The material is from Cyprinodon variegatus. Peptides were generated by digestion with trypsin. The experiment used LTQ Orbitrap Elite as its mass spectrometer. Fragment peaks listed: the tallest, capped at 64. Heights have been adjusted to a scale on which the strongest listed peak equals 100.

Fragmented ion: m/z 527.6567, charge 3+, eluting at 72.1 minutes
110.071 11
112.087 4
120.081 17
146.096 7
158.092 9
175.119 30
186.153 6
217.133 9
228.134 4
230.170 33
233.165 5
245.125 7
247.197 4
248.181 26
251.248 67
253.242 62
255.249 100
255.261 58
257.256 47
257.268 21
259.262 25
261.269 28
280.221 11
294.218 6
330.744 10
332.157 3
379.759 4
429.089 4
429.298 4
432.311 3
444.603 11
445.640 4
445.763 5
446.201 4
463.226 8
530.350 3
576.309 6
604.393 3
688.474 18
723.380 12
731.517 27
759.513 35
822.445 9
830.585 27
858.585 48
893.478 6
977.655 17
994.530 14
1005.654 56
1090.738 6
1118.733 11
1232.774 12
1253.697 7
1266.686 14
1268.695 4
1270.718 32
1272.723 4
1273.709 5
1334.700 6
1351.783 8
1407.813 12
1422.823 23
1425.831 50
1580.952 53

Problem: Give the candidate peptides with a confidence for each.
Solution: {"[TMT6plex]-K[TMT6plex]TAVFINSSR": "99%"}

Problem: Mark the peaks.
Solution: 112.087 is immonium R-NH3, 120.081 is immonium F, 158.092 is y1-NH3, 175.119 is y1, 230.170 is tag ion, 245.125 is y2-NH3, 294.218 is b1++, 332.157 is y3-NH3, 446.201 is y4-NH3, 463.226 is y4, 576.309 is y5, 688.474 is b2, 723.380 is y6, 731.517 is a3, 759.513 is b3, 822.445 is y7, 830.585 is a4, 858.585 is b4, 893.478 is y8, 977.655 is a5, 994.530 is y9, 1005.654 is b5, 1090.738 is a6, 1118.733 is b6, 1232.774 is b7, 1580.952 is p

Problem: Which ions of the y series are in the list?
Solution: y1, y4, y5, y6, y7, y8 and y9.

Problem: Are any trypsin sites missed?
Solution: 1 (after K1).